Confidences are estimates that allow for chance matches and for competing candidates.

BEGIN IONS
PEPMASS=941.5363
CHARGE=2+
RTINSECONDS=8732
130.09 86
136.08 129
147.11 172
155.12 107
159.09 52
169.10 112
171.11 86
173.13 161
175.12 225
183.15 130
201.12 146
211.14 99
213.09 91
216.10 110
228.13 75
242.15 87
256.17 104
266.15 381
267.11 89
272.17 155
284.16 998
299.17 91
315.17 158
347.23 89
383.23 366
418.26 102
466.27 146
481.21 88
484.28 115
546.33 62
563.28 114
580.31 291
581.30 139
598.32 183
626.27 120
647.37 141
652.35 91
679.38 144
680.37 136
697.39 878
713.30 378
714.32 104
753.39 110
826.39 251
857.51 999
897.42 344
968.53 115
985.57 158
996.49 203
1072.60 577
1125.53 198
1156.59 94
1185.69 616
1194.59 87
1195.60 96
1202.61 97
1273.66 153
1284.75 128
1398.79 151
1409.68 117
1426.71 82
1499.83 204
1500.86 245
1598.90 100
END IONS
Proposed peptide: (ac)-LQVTNVLSQPLTQATVK
ID confidence: 99%
Runners-up: nothing close
Modifications: acetylation on the N-terminus; Chemical formula: C83H144N22O27; Error: +0.5 ppm; Explained intensity: 67%; Precursor neutral mass: 1881.058 Da; Residues the ladder does not order: L1-Q2, P10-L11, T15-V16
Fragment assignments: 147.11 = y1, 347.23 = y3, 418.26 = y4, 546.33 = y5, 647.37 = y6, 857.51 = y8, 985.57 = y9, 1072.60 = y10, 1185.69 = y11, 1284.75 = y12, 1398.79 = y13, 1499.83 = y14, 1598.90 = y15, 284.16 = b2, 383.23 = b3, 484.28 = b4, 598.32 = b5, 697.39 = b6, 130.09 = y1-NH3, 968.53 = y9-NH3, 266.15 = b2-H2O, 466.27 = b4-H2O, 580.31 = b5-H2O, 581.30 = b5-NH3, 679.38 = b6-H2O, 680.37 = b6-NH3, 256.17 = a2, 173.13 = internal-VT-CO, 183.15 = internal-PL-CO, 201.12 = internal-VT, 211.14 = internal-PL, 216.10 = internal-TN, 228.13 = internal-QV, 315.17 = internal-VTN

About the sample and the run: Sample organism: Homo sapiens. Recorded for this sample: material: cultured cells; medium: RPMI 1640 with 10% fetal calf serum. Protease used: trypsin. Ions fragmented via HCD.